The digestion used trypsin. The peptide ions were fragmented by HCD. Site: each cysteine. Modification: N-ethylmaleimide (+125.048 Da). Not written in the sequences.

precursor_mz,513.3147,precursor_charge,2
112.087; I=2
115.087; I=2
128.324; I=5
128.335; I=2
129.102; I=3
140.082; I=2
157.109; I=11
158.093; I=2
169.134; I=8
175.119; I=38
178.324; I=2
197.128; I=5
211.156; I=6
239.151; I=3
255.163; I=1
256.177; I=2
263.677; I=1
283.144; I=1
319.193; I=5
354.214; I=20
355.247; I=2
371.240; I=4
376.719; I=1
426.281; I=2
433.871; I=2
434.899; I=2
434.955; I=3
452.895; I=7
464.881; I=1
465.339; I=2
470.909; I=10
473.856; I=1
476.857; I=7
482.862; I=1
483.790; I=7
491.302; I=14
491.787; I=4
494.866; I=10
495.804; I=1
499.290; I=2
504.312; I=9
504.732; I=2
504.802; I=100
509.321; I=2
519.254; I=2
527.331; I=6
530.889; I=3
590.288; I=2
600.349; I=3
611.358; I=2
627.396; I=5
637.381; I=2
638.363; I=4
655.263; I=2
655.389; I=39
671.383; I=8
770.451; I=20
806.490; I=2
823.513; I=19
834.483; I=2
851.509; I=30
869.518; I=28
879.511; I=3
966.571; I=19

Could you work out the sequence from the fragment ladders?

The neutral mass of the precursor (m/z 513.3147, 2+) is 1024.615 Da.

y series | from C-terminus | start H2O + H+ (19.018):
y1 175.119: +156.101 = R
y3 371.240: +196.121 = possibly P + V (order not shown)
y5 600.349: +229.109 = possibly Q + T (order not shown)
y6 671.383: +71.034 = A
y7 770.451: +99.068 = V
y8 869.518: +99.067 = V
MH+ minus the last y ion: 156.10 = R

b ladder, starting at 1.007 for a proton, read from the N-terminus:
b2 256.177: +255.170 = possibly R + V (order not shown)
b3 355.247: +99.070 = V
b4 426.281: +71.034 = A
b5 527.331: +101.050 = T
b6 655.389: +128.058 = Q
b8 851.509: +196.120 = possibly P + V (order not shown)
Remaining mass between the last b ion and MH+ - H2O: 156.10 = R

Result: RVVATQ(196.120 Da)R, incomplete where a mass is shown.

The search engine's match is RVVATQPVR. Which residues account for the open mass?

Gap 196.120 -> PV (196.121)
Its calculated mass is 1024.614 Da, and the precursor gives 1024.615.

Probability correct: 99%
Fragment annotation: immonium R-NH3 112.087, y1-H2O 157.109, y1-NH3 158.093, internal-PV-CO 169.134, y1 175.119, internal-PV 197.128, b2-NH3 239.151, b5-H2O++ 255.163, b2 256.177, b6-H2O++ 319.193, y3-NH3 354.214, b3 355.247, y3 371.240, b7++ 376.719, b4 426.281, p-H2O++ 504.312, p-NH3++ 504.802, b5-H2O 509.321, b5 527.331, y5 600.349, a6 627.396, b6-H2O 637.381, b6-NH3 638.363, b6 655.389, y6 671.383, y7 770.451, a8 823.513, b8-NH3 834.483, b8 851.509, y8 869.518